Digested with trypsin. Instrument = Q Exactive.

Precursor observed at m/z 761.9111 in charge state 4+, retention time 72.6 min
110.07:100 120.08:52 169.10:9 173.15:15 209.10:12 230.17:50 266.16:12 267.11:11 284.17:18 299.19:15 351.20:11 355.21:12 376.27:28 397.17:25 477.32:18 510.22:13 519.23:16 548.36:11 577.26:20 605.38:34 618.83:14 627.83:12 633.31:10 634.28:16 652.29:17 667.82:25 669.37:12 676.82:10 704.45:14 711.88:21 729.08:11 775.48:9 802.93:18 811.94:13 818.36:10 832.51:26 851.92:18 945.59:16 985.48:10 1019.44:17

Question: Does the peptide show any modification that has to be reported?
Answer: Yes, specifically a TMT 6/10/11-plex tag on the N-terminus, phosphorylation on S1 and a TMT 6/10/11-plex tag on K25.

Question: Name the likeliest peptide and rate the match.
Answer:
1) (tmt)-S(ph)VRPTDSNVSPAISIHEIGAVGATK(tmt)	highly likely, 95%

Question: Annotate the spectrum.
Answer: {"110.07": "immonium H", "230.17": "whole tag", "605.38": "y4", "376.27": "y1", "832.51": "y7", "667.82": "b10-H2O^2+", "397.17": "b1", "711.88": "b12-H3PO4^2+", "851.92": "b14-H2O^2+", "477.32": "y2", "945.59": "y8", "704.45": "y5", "811.94": "b14-H3PO4^2+", "627.83": "b10-H3PO4^2+", "355.21": "int(RPT)", "267.11": "int(HE)", "548.36": "y3", "676.82": "b10^2+", "633.31": "b9^2+", "775.48": "y6", "169.10": "int(PA)"}

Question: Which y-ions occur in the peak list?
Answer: y1, y2, y3, y4, y5, y6, y7 and y8.

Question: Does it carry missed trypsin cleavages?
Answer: It has none.

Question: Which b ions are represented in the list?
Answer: b1, b9 and b10.